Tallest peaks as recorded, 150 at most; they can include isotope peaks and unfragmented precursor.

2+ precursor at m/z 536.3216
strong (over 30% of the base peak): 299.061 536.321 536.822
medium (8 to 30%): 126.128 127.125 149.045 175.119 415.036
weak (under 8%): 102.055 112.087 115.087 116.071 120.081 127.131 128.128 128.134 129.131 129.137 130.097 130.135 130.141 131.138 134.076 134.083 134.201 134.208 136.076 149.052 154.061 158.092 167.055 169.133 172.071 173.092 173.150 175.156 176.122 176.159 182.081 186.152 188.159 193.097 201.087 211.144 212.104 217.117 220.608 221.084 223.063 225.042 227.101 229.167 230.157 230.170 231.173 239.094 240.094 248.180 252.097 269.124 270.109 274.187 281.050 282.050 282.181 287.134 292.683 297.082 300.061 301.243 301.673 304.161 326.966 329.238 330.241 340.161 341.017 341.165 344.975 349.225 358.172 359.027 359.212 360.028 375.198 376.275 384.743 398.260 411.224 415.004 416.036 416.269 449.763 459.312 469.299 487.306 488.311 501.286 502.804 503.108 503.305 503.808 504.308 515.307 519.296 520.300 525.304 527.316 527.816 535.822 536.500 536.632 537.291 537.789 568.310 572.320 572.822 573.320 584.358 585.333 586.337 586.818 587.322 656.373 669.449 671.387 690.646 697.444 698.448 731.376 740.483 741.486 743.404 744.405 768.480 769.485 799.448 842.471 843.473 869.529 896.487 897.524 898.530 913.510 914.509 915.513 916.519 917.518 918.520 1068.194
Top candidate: (+229.16)-VSAPLAER (almost certain, 99%)
PTMs: a TMT 6/10/11-plex tag on the N-terminus
Molecular formula: C44[13C]4H83N12[15N]O14
Mass error: -0.0 ppm
Backbone bonds with an ion: 7 of 7
Source protein: Type I-C CRISPR-associated protein Cas7/Csd2 (cas7c, A0ABX6NI78)
Protein positions: 188-195
Observed mass: 1070.629 Da
Peptide ends: one end was not made by the enzyme
Residues whose order the peaks leave open: none
Interpreted peaks: imm. E (102.06); imm. R-NH3 (112.09); reporter (126.13); reporter (127.13); reporter (127.13); reporter (128.13); reporter (128.13); reporter (129.13); reporter (129.14); reporter (130.14); reporter (130.14); reporter (131.14); y1-NH3 (158.09); y1 (175.12); y1 isotope (176.12); cleaved tag (230.17); cleaved tag isotope (231.17); int(APL) (282.18); y2-NH3 (287.13); a1 (301.24); y2 (304.16); b1 (329.24); b1 isotope (330.24); y3-NH3 (358.17); y3 (375.20); b2-H2O (398.26); int(PLAE) (411.22); b2 (416.27); a3 (459.31); b3-H2O (469.30); b3 (487.31); b3 isotope (488.31); parent-H2O 2+ (527.32); parent-H2O 2+ isotope (527.82); parent 2+ (536.32); parent 2+ isotope (536.82); y5-NH3 (568.31); b4 (584.36); y5 (585.33); y5 isotope (586.34); y6 (656.37); a5 (669.45); b5 (697.44); b5 isotope (698.45); a6 (740.48); a6 isotope (741.49); y7 (743.40); y7 isotope (744.41); b6 (768.48); b6 isotope (769.49); a7 (869.53); b7 (897.52); b7 isotope (898.53)

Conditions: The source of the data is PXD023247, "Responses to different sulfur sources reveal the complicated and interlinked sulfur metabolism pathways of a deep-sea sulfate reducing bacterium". The sample was taken from Oceanidesulfovibrio marinus. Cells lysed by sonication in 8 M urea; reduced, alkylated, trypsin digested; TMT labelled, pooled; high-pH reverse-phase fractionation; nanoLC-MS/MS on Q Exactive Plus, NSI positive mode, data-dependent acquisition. Sample conditions: run type: fraction series; strain: CS1; material: cells. The peptides result from digestion with trypsin. For these measurements the instrument was Q Exactive Plus and fragmentation was done by HCD.